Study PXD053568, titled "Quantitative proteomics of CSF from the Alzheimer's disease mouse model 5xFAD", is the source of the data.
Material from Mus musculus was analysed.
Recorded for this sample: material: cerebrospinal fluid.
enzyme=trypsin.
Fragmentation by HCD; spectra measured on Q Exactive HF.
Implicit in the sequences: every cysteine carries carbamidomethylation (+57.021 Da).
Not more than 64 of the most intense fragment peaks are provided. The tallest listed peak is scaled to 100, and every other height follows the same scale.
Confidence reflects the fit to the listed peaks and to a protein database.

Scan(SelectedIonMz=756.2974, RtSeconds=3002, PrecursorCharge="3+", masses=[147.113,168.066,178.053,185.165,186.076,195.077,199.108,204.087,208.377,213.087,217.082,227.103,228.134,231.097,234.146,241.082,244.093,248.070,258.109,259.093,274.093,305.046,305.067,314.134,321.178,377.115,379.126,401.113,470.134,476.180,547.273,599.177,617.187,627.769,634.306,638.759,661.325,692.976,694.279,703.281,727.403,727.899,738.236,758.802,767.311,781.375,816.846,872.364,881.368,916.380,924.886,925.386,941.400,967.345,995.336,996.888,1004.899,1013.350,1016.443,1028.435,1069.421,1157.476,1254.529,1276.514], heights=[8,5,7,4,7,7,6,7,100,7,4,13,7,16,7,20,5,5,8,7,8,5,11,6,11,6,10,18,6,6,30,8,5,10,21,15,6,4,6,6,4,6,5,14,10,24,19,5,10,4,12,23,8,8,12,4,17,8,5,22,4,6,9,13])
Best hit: EECSEVQEPESCFSPESSK with a sodium ion in place of a proton (+21.982 Da) (unlocalised)
Posterior probability: 90%
Organism: Mus musculus
Annotation: [(147.113, "y1"), (199.108, "PE-CO internal"), (217.082, "SE internal"), (227.103, "PE internal"), (228.134, "VQ internal"), (231.097, "a2"), (234.146, "y2"), (241.082, "b2-H2O"), (248.070, "CS internal"), (259.093, "b2"), (314.134, "PES internal"), (321.178, "y3"), (377.115, "ECS internal"), (401.113, "b3-H2O"), (476.180, "CSEV internal"), (547.273, "y5"), (617.187, "b5-H2O"), (627.769, "y11²⁺"), (634.306, "y6"), (694.279, "y12-H2O²⁺"), (703.281, "y12²⁺"), (758.802, "y13-NH3²⁺"), (767.311, "y13²⁺"), (781.375, "y7"), (816.846, "y14²⁺"), (872.364, "y15-H2O²⁺"), (881.368, "y15²⁺"), (924.886, "y16²⁺"), (925.386, "y16²⁺ M+1"), (941.400, "y8"), (995.336, "b8-H2O"), (1004.899, "y17²⁺"), (1013.350, "b8"), (1028.435, "y9"), (1069.421, "y18²⁺"), (1157.476, "y10"), (1254.529, "y11")]